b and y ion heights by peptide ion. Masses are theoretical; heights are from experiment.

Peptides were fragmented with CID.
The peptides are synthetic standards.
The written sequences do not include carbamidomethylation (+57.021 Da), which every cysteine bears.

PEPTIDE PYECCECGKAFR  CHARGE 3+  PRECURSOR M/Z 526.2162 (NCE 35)
- 175.119; 21 y1
- 197.116; 2 y3++
- 261.123; 110 b2
- 261.163; 110 y4++
- 322.187; 27 y2
- 369.689; 102 y6++
- 390.166; 57 b3
- 393.224; 90 y3
- 434.211; 17 y7++
- 514.226; 107 y8++
- 521.319; 16 y4
- 550.197; 27 b4
- 578.341; 78 y5
- 592.712; 2 b9++
- 594.241; 452 y9++
- 628.231; 13 b10++
- 658.763; 701 y10++
- 701.765; 7 b11++
- 710.227; 21 b5
- 738.372; 53 y6
- 740.294; 1000 y11++
- 839.270; 33 b6
- 867.414; 18 y7
- 999.300; 4 b7
- 1027.445; 17 y8
- 1056.322; 6 b8
- 1184.417; 1 b9
- 1187.475; 5 y9
- 1255.454; 1 b10

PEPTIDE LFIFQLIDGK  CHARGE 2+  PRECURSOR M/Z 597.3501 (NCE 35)
- 204.134; 85 y2
- 261.160; 501 b2
- 273.168; 1 y5++
- 319.161; 287 y3
- 337.198; 1 y6++
- 374.244; 180 b3
- 410.732; 2 y7++
- 432.245; 186 y4
- 467.274; 135 y8++
- 521.312; 63 b4
- 545.329; 170 y5
- 649.371; 74 b5
- 673.388; 229 y6
- 762.455; 154 b6
- 820.456; 780 y7
- 875.539; 238 b7
- 933.540; 1000 y8
- 990.566; 114 b8
- 1047.587; 13 b9
- 1080.609; 44 y9

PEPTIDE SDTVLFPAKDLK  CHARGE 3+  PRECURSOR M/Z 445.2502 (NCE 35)
- 147.113; 8 y1
- 188.116; 3 y3++
- 203.066; 139 b2
- 252.163; 1 y4++
- 260.197; 293 y2
- 304.114; 38 b3
- 336.208; 24 y6++
- 375.224; 13 y3
- 403.182; 21 b4
- 409.742; 90 y7++
- 466.284; 387 y8++
- 480.263; 5 b9++
- 503.319; 13 y4
- 515.818; 232 y9++
- 516.266; 232 b5
- 537.777; 139 b10++
- 566.342; 1000 y10++
- 574.356; 8 y5
- 623.856; 36 y11++
- 663.335; 10 b6
- 671.409; 13 y6
- 760.388; 5 b7
- 818.477; 2 y7

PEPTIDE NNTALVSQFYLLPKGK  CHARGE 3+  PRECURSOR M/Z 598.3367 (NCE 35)
- 204.134; 4 y2
- 215.145; 1 y4++
- 229.093; 125 b2
- 271.687; 7 y5++
- 328.229; 5 y6++
- 330.141; 38 b3
- 332.229; 4 y3
- 401.178; 22 b4
- 409.760; 35 y7++
- 429.282; 65 y4
- 483.295; 17 y8++
- 514.262; 28 b5
- 542.366; 49 y5
- 547.324; 24 y9++
- 590.840; 174 y10++
- 613.330; 14 b6
- 640.374; 285 y11++
- 655.450; 43 y6
- 696.916; 445 y12++
- 700.362; 5 b7
- 732.435; 1000 y13++
- 782.958; 936 y14++
- 795.438; 5 b14++
- 818.513; 24 y7
- 828.421; 3 b8
- 839.980; 50 y15++
- 965.582; 9 y8
- 975.489; 5 b9
- 1093.641; 1 y9
- 1138.553; 3 b10
- 1180.672; 2 y10
- 1251.637; 4 b11
- 1279.741; 1 y11
- 1364.721; 1 b12

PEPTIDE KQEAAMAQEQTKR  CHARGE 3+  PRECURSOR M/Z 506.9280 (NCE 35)
- 175.119; 30 y1
- 229.124; 2 b4++
- 257.161; 21 b2
- 266.664; 10 y4++
- 303.214; 13 y2
- 330.163; 5 b6++
- 331.185; 16 y5++
- 365.681; 22 b7++
- 386.203; 79 b3
- 395.214; 24 y6++
- 404.262; 57 y3
- 429.711; 4 b8++
- 430.733; 71 y7++
- 457.241; 11 b4
- 494.232; 10 b9++
- 528.278; 43 b5
- 532.320; 146 y4
- 558.261; 11 b10++
- 567.290; 88 y10++
- 608.785; 4 b11++
- 631.812; 477 y11++
- 659.318; 87 b6
- 661.363; 142 y5
- 672.832; 7 b12++
- 695.841; 1000 y12++
- 730.355; 41 b7
- 789.421; 58 y6
- 858.414; 21 b8
- 860.458; 50 y7
- 987.456; 12 b9
- 991.499; 16 y8
- 1062.536; 9 y9
- 1115.515; 3 b10
- 1133.573; 7 y10
- 1216.563; 3 b11
- 1262.616; 1 y11

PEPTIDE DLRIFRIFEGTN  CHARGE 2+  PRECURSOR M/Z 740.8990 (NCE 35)
- 229.118; 1 b2
- 234.108; 1 y2
- 291.130; 1 y3
- 385.219; 13 b3
- 401.240; 8 b6++
- 420.173; 1 y4
- 457.782; 4 b7++
- 492.251; 1 y8++
- 498.303; 3 b4
- 531.316; 13 b8++
- 567.241; 6 y5
- 595.838; 85 b9++
- 624.348; 5 b10++
- 626.844; 25 y10++
- 645.372; 7 b5
- 674.872; 507 b11++
- 680.325; 2 y6
- 683.385; 1000 y11++
- 801.473; 5 b6
- 836.426; 5 y7
- 914.557; 3 b7
- 983.495; 10 y8
- 1061.625; 2 b8
- 1096.579; 23 y9
- 1190.668; 1 b9
- 1247.690; 1 b10
- 1252.680; 1 y10
- 1348.737; 1 b11